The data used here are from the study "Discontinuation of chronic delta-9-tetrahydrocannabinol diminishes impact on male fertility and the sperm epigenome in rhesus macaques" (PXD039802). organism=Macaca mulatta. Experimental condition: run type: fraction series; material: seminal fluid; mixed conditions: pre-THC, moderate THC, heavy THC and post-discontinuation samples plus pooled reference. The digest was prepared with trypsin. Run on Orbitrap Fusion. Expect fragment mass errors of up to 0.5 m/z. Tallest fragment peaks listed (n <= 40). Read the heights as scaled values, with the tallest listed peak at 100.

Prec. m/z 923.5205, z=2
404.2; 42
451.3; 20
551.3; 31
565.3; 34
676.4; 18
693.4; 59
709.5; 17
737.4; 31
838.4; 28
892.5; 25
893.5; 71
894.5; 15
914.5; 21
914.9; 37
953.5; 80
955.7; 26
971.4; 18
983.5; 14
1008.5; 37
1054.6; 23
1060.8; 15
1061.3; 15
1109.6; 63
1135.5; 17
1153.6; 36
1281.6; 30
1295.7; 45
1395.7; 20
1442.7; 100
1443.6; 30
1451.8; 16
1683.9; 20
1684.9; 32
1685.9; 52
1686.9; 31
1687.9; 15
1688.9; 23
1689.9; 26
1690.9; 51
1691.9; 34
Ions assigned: y9 (1442.7), b5 (953.5), y5 (893.5), y7 (1109.6), y3 (693.4), y8 (1295.7), b1 (404.2), y6 (1008.5), precursor-18(2+) (914.9), b7 (1153.6), y2 (565.3), b2 (551.3), b3 (737.4), y9 isotope (1443.6), b8 (1281.6), b4 (838.4), b6 (1054.6), b9 (1395.7), y1 (451.3), y3-17 (676.4), a3 (709.5), b7-18 (1135.5), y5 isotope (894.5)
What it could be:
1. [TMTpro]-VFWTDTVQNK[TMTpro] (prob. 99%)
Formula: C73[13C]14H134N16[15N]4O23
Calculated monoisotopic mass: 1845.0282 Da
Precursor error: -0.9 ppm
Explained intensity: 67%
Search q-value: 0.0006
Measured neutral mass: 1845.026 Da